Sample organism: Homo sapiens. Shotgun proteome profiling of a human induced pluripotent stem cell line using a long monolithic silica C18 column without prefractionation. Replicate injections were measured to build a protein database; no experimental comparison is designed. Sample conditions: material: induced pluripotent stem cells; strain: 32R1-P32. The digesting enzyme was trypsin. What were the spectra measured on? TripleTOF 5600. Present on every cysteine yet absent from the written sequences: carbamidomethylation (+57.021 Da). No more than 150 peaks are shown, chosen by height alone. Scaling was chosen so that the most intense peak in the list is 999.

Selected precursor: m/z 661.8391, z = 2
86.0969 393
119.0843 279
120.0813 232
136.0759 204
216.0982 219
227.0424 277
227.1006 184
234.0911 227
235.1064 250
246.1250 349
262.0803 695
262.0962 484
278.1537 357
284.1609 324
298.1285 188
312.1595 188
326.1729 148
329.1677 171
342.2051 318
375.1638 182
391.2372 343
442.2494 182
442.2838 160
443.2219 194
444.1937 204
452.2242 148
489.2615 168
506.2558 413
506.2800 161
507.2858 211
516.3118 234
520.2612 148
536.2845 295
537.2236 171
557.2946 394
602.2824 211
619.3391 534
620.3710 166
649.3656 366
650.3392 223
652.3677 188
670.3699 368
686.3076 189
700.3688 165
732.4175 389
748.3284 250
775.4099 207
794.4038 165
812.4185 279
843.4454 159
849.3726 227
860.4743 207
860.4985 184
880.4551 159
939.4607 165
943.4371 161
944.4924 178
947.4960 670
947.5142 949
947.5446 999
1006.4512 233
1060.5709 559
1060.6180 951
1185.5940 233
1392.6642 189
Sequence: DFLSQLRSSNR (prob. 0.80); alternatively TCLSQLLDIMK with an M+1 precursor (prob. 0.15)
Another sequence also explains some of the peaks.
Neutral mass: 1321.664 Da
Assigned peaks for the leading candidate:
947.5142: y8
947.4960: b8
1060.5709: y9
619.3391: y5
86.0969: imm L/I
732.4175: y6
235.1064: a2
120.0813: imm F
860.4743: b7
843.4454: b7-NH3